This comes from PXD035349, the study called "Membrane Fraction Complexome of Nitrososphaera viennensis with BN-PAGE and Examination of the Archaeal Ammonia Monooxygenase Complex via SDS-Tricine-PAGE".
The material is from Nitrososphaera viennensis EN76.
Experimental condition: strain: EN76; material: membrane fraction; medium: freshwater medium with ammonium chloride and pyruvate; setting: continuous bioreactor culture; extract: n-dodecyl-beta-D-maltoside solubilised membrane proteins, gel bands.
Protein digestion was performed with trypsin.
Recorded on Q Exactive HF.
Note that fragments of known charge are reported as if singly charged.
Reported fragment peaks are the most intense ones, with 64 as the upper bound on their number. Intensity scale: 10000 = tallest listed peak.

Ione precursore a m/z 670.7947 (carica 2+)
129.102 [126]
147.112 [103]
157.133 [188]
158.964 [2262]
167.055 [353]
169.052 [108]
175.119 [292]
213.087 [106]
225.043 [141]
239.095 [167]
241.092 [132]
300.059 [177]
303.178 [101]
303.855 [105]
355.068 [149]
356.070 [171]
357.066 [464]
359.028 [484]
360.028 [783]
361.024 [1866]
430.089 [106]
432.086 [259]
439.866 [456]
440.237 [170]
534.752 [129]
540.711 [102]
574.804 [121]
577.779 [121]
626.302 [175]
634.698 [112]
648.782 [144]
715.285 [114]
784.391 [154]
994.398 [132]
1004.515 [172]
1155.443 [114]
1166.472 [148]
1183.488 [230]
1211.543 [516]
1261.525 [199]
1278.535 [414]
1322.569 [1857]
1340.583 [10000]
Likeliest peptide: ETVYAEGEHAGR with a sodium ion in place of a proton (+21.982 Da) (unlocalised)
Match confidence: 40%
Alternatives: something unlisted - 60%
Neutral mass: 1339.575 Da
Explained peaks: precursor at 1340.583, y(11) at 1211.543, y(1) at 175.119, y(6) at 626.302, y(4) at 440.237, b(11) at 1166.472, y(9)-NH3 at 994.398, b(6) at 715.285, b(2)-H2O at 213.087, y(3) at 303.178